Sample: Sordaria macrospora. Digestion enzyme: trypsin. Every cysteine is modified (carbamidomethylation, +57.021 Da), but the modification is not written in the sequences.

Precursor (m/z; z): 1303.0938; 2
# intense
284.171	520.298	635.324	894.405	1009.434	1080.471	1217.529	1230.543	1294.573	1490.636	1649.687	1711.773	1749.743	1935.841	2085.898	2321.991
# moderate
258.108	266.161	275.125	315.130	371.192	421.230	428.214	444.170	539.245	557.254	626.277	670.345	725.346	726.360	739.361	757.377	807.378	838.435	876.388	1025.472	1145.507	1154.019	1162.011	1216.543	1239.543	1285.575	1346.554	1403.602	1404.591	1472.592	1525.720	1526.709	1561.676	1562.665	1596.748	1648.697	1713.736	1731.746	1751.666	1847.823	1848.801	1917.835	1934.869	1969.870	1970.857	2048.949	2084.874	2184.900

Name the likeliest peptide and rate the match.
LGEQELSVTSASGEHADSGDDVHHK 0.99

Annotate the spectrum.
1294.573	precursor-NH3++
1749.743	y17
894.405	y8
1217.529	y11
1935.841	y19
635.324	y5
284.171	y2
520.298	y4
1649.687	y16 isotope
1711.773	b17
2085.898	b21
1080.471	y10
2321.991	b23
1009.434	y9
1490.636	y14
557.254	b5
421.230	y3
1648.697	y16
1970.857	b20
266.161	y2-H2O
1848.801	y18
1403.602	y13
1596.748	b16
258.108	internal-EQ
670.345	b6
1561.676	y15
1731.746	y17-H2O
838.435	b8-H2O
2048.949	y20
1917.835	y19-H2O
275.125	internal-HH
807.378	y7
1525.720	b15
876.388	y8-H2O
444.170	internal-GEQE
1472.592	y14-H2O
371.192	internal-QEL
757.377	b7
1346.554	y12
739.361	b7-H2O
428.214	b4
539.245	b5-H2O
315.130	internal-GEQ

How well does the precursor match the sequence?
Expected m/z 1303.0917; deviation +1.6 ppm.

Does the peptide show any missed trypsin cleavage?
No.